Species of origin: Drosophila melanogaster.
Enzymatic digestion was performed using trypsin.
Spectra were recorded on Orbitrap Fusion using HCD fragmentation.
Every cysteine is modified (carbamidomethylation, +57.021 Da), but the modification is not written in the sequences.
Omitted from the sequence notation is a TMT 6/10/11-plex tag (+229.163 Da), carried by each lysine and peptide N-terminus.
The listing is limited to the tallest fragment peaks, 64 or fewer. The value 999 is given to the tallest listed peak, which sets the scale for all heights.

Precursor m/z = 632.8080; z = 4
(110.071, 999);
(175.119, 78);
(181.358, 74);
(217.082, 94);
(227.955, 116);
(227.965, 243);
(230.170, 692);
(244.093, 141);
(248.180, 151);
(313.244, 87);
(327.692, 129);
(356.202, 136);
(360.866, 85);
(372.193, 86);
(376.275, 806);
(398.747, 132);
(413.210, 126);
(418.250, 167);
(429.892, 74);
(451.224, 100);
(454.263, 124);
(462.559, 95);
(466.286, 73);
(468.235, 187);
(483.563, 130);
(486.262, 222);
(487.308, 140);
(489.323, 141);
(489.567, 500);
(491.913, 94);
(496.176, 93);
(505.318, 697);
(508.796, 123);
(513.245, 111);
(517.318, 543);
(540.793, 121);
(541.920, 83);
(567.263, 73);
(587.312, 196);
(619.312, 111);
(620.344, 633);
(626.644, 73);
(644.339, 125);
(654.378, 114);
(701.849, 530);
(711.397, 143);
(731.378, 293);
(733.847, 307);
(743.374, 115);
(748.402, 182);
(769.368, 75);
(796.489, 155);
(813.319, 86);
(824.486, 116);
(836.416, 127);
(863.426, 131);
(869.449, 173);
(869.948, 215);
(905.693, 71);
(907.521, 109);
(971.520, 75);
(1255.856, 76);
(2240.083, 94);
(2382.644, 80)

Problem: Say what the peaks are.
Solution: 376.275 y1 +K | 505.318 y2 +E | 620.344 y3 +D | 748.402 y4 +Q | 863.426 y5 +D | 418.250 b2 +ST | 517.318 b3 +V | 654.378 b4 +H | 327.692 b4(2+) | 711.397 b5 +G | 356.202 b5(2+) | 824.486 b6 +I | 971.520 b7 +M[Oxidation] | 486.262 b7(2+) | 619.312 b9(2+) +HE | 413.210 b9(3+) | 451.224 b10(3+) +N | 733.847 b11(2+) +D | 489.567 b11(3+) | 769.368 b12(2+) +A | 513.245 b12(3+) | 487.308 y2-18 | 731.378 y4-17 | 907.521 b7-64 | 489.323 a3 | 796.489 a6 | 244.093 EN internal | 496.176 HEND internal | 110.071 Imm-H | 230.170 tag ion

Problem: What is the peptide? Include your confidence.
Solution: STVHGIM[Oxidation]HENDAQDQDEK
Certainty: 99%
Runners-up: -

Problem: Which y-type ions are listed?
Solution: y1, y2, y3, y4 and y5.